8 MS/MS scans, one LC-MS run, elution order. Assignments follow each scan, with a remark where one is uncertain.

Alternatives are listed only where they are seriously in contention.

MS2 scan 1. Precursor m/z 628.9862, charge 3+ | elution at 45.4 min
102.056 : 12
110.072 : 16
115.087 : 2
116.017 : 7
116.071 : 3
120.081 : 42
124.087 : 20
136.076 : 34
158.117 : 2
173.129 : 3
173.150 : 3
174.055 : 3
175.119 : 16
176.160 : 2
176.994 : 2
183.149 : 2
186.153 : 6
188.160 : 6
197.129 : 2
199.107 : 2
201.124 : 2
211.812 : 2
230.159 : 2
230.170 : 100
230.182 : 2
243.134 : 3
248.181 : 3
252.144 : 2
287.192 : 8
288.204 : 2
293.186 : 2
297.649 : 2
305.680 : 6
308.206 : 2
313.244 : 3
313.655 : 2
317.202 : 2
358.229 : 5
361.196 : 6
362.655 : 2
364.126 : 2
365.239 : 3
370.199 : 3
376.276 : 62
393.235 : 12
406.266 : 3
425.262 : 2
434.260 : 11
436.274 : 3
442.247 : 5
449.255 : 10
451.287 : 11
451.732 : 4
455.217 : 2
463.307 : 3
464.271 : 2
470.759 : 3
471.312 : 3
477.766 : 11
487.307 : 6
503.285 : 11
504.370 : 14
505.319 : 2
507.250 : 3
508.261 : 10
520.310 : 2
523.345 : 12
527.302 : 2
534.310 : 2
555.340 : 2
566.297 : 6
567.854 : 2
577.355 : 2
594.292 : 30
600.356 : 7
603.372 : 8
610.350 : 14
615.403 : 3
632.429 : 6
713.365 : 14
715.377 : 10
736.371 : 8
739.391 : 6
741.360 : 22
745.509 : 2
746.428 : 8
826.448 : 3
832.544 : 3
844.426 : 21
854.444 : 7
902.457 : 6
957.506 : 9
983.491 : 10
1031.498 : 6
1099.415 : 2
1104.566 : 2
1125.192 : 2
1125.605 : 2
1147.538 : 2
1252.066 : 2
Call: [+229.1629]-GFC[+57.0215]FLEYED[-18.0106]HK[+229.1629]
Certainty: 0.90
Elemental formula: C82[13C]8H127N17[15N]2O23S; Intensity explained: 55%; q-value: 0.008
Fragment assignments: y1 = 376.276, y3 = 610.350, y3^2 = 305.680, y4 = 739.391, y4^2 = 370.199, y5 = 902.457, y5^2 = 451.732, y6 = 1031.498, b1 = 287.192, b2 = 434.260, b3 = 594.292, b4 = 741.360, b5 = 854.444, b6 = 983.491, y4-18^2 = 361.196, y6-18^2 = 507.250, a2 = 406.266, a3 = 566.297, a4 = 713.365, a5 = 826.448, internal ED[-18.0106]H = 364.126, E immonium = 102.056, H immonium = 110.072, F immonium = 120.081, Y immonium = 136.076, whole tag = 230.170

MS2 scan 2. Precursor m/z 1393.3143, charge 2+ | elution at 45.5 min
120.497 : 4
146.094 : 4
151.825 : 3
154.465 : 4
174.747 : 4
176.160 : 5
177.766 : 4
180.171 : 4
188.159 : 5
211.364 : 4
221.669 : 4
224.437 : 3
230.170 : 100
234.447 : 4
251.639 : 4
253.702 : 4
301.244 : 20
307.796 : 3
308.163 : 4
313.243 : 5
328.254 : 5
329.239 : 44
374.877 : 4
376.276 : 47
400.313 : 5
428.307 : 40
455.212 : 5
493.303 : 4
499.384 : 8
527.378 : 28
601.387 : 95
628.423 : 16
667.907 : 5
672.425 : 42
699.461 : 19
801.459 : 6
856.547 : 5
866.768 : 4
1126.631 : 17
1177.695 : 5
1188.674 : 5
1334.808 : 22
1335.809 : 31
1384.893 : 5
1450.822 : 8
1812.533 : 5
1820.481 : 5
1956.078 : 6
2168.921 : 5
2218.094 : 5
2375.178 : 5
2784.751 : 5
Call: [+229.1629]-VVVTAYK[+229.1629]DPQVPEVEAPQK[+229.1629] with an M+1 precursor
Certainty: 0.99
Elemental formula: C119[13C]12H213N26[15N]3O36; Intensity explained: 78%; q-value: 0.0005
Fragment assignments: y1 = 376.276, y3 = 601.387, y4 = 672.425, y8 = 1126.631, y11 = 1450.822, b1 = 329.239, b2 = 428.307, b3 = 527.378, b4 = 628.423, b5 = 699.461, b8 = 1334.808, a1 = 301.244, a2 = 400.313, a3 = 499.384, internal PEVE = 455.212, whole tag = 230.170, b8 iso1 = 1335.809

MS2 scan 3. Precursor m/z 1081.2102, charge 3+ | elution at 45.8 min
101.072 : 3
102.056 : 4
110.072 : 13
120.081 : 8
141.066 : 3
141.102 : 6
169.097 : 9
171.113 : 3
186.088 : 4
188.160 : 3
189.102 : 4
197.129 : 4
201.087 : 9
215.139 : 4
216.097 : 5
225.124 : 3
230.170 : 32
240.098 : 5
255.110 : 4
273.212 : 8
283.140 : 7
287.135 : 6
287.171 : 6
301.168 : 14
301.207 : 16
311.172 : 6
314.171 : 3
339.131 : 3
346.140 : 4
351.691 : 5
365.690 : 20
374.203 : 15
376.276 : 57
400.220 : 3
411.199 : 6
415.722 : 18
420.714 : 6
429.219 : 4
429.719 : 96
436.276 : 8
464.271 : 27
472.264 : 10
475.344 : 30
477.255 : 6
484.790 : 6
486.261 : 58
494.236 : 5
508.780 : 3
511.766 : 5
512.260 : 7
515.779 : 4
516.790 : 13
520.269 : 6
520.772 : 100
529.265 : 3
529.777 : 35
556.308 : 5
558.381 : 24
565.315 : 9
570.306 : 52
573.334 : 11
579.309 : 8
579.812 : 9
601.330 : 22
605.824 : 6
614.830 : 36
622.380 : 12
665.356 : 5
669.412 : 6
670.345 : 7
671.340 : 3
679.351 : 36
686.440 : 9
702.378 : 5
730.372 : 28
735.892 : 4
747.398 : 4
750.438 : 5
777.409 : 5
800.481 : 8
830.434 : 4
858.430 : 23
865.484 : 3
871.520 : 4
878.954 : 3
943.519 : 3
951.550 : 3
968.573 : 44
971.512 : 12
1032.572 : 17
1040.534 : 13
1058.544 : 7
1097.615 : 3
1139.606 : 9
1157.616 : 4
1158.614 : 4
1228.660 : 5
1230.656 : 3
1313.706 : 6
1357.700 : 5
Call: unidentified

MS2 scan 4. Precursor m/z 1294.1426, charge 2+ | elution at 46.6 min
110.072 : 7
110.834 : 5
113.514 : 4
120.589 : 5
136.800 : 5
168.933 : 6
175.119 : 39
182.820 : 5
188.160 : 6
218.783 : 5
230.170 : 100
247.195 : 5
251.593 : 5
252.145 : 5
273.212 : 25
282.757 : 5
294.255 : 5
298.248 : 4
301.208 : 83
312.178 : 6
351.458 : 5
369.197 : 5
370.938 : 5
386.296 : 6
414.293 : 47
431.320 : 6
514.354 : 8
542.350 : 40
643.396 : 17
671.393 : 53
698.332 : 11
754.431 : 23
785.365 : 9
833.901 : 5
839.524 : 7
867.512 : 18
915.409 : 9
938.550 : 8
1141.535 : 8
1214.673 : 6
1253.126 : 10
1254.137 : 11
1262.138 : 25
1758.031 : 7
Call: [+229.1629]-ALQEM[+15.9949]LANTVEAGVESSQGGGHR with an M+1 precursor
Certainty: 0.85
Elemental formula: C103[13C]4H177N32[15N]O39S; Intensity explained: 76%; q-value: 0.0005
Fragment assignments: y1 = 175.119, y2 = 312.178, y3 = 369.197, y7 = 698.332, y8 = 785.365, y12 = 1141.535, b1 = 301.208, b2 = 414.293, b3 = 542.350, b4 = 671.393, b5-64 = 754.431, b6-64 = 867.512, b7-64 = 938.550, a1 = 273.212, a2 = 386.296, a3 = 514.354, a4 = 643.396, H immonium = 110.072, whole tag = 230.170

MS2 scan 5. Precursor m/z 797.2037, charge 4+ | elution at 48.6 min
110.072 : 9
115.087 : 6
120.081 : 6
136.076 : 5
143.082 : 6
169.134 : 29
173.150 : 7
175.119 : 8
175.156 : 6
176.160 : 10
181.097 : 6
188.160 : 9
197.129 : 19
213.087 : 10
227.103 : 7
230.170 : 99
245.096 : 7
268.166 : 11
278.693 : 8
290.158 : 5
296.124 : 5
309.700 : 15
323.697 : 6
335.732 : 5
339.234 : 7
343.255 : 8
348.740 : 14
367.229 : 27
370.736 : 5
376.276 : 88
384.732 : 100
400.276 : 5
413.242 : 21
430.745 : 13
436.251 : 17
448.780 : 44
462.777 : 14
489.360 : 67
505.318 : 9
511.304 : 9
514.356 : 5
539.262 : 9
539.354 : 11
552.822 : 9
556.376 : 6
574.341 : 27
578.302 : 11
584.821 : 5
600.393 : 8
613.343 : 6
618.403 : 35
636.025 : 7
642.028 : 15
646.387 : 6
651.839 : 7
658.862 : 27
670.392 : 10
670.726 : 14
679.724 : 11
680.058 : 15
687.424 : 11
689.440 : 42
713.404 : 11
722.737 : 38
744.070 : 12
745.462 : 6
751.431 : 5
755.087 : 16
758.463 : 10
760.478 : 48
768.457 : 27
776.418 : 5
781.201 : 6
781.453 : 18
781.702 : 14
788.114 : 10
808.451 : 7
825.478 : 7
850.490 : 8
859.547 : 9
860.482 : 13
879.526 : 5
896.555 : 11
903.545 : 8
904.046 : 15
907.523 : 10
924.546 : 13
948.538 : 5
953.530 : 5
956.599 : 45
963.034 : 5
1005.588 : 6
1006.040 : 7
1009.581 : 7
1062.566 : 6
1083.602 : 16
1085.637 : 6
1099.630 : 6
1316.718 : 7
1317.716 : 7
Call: [+229.1629]-LGRPDGVPM[+15.9949]PDK[+229.1629]YSLEPVAAELK[+229.1629]
Certainty: 0.98
Elemental formula: C135[13C]12H240N31[15N]3O41S; Intensity explained: 62%; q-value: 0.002; Termini: one end was not made by the enzyme
Fragment assignments: y1 = 376.276, y2 = 489.360, y3 = 618.403, y4 = 689.440, y5 = 760.478, y6 = 859.547, y7 = 956.599, y8 = 1085.637, y12^2 = 903.545, y14^2 = 1009.581, b1 = 343.255, b2 = 400.276, b3 = 556.376, b3^2 = 278.693, b5 = 768.457, b5^2 = 384.732, b6 = 825.478, b6^2 = 413.242, b7 = 924.546, b7^2 = 462.777, b8^2 = 511.304, b9^2 = 584.821, b16^3 = 744.070, b17^3 = 776.418, y3-18 = 600.393, b3-17 = 539.354, b5-17 = 751.431, b6-17 = 808.451, b7-17 = 907.523, b11-64 = 1316.718, b12-18^2 = 860.482, a7 = 896.555, precursor-64^4 = 781.201, internal AA-28 = 115.087, internal AA = 143.082, internal VP-28 = 169.134, internal VP = 197.129, internal PD = 213.087, internal EP = 227.103, internal PM[+15.9949] = 245.096, internal PVA = 268.166, Y immonium = 136.076, whole tag = 230.170, precursor-64^4 iso1 = 781.453, precursor-64^4 iso2 = 781.702, y12^2 iso1 = 904.046, b11-64 iso1 = 1317.716

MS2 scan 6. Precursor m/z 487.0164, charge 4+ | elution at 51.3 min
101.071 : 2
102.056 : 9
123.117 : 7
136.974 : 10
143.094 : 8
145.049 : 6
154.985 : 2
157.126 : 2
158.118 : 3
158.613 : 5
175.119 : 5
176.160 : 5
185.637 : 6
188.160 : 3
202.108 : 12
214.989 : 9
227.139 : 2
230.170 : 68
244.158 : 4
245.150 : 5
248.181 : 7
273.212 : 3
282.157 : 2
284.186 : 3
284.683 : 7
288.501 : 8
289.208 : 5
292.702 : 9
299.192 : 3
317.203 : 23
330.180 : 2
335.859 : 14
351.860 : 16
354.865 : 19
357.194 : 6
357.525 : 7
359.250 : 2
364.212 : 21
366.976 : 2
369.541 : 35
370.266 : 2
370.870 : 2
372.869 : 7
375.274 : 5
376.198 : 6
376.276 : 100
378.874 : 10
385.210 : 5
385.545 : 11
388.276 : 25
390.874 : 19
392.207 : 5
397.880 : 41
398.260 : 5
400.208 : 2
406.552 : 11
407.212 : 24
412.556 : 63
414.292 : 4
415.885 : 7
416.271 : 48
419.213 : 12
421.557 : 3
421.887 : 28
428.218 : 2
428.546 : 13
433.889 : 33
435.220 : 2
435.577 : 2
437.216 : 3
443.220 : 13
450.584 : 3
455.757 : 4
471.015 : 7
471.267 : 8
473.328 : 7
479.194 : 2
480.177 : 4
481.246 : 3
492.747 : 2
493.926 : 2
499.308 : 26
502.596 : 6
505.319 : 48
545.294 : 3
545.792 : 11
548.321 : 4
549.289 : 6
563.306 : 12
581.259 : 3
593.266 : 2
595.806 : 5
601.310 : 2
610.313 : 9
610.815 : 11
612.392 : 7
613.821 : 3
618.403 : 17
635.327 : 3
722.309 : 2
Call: [+229.1629]-SVM[+15.9949]LQIAATELEK[+229.1629] + a calcium ion in place of two protons (+37.947 Da) (site open)
Certainty: 0.90
Fragment assignments: y1 = 376.276, y2 = 505.319, y3 = 618.403, y9^2 = 635.327, b1 = 317.203, b2 = 416.271, b3 = 563.306, y1-17 = 359.250, y2-18^2 = 244.158, b2-18 = 398.260, b3-64 = 499.308, b3-18 = 545.294, b4-64 = 612.392, a1 = 289.208, a2 = 388.276, precursor-64^4 = 471.015, Q immonium = 101.071, E immonium = 102.056, whole tag = 230.170, precursor-64^4 iso1 = 471.267

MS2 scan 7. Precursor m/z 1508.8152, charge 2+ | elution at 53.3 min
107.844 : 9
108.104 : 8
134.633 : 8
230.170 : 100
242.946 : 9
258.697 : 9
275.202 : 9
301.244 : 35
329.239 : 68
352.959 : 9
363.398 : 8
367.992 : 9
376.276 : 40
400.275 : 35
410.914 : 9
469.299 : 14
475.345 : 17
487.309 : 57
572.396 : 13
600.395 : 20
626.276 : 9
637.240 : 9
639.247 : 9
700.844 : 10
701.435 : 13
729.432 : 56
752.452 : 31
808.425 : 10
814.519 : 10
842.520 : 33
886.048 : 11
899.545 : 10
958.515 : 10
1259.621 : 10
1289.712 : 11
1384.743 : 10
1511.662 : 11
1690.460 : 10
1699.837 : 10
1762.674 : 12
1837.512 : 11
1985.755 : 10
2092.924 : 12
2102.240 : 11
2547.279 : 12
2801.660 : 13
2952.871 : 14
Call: [+229.1629]-VASIEIGPVSGQIM[+15.9949]HAIGEEGGYVK[+229.1629] with an M+1 precursor
Certainty: 0.80
Fragment assignments: y1 = 376.276, y2 = 475.345, y5 = 752.452, b1 = 329.239, b2 = 400.275, b3 = 487.309, b4 = 600.395, b5 = 729.432, b6 = 842.520, b7 = 899.545, b3-18 = 469.299, a1 = 301.244, a4 = 572.396, a6 = 814.519, whole tag = 230.170

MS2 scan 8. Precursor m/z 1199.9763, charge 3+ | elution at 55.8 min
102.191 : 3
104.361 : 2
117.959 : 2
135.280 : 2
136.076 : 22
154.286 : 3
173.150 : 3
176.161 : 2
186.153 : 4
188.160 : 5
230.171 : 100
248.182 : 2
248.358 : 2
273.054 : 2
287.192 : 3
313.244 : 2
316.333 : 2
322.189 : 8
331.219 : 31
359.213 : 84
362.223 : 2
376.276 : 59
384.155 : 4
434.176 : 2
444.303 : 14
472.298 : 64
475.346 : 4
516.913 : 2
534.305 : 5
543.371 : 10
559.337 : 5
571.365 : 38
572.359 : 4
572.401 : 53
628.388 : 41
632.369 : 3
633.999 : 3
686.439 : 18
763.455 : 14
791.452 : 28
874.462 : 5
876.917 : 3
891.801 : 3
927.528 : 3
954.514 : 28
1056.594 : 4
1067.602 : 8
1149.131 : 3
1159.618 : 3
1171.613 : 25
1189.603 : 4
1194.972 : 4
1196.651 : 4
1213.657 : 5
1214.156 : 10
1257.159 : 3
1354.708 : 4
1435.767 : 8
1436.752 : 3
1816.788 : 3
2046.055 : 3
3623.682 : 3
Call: [+229.1629]-ELVGYYIEASVVGSGK[+229.1629]WEPC[+57.0215]NNNPVK[+229.1629] with an M+1 precursor
Certainty: 0.99
Elemental formula: C154[13C]12H257N36[15N]3O47S; Intensity explained: 86%; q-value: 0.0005
Fragment assignments: y1 = 376.276, y2 = 475.346, y3 = 572.401, y4 = 686.439, y8 = 1171.613, b1 = 359.213, b2 = 472.298, b3 = 571.365, b4 = 628.388, b5 = 791.452, b6 = 954.514, b7 = 1067.602, b8 = 1196.651, b10 = 1354.708, b17^2 = 1149.131, b18^2 = 1213.657, y19-17^2 = 1257.159, b11-18 = 1435.767, a1 = 331.219, a2 = 444.303, a3 = 543.371, a5 = 763.455, internal GYY = 384.155, internal GSGK[+229.1629] = 559.337, Y immonium = 136.076, whole tag = 230.171, b18^2 iso1 = 1214.156

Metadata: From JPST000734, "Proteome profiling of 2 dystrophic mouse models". Sample source (organism): Mus musculus. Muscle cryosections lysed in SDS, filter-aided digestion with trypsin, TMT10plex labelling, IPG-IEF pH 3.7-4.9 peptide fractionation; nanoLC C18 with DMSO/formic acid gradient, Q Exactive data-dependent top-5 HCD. Sample details: strain: C57BL/6 background; material: tibialis anterior muscle; health: mixed: healthy and Duchenne muscular dystrophy models; time: 16 weeks of age; multiplexed genotypes: wild type, mdx, mdx52 (3 mice each); fraction: IEF fraction 67. Protein cleavage by trypsin. The spectra come from Q Exactive, and fragmentation was by HCD.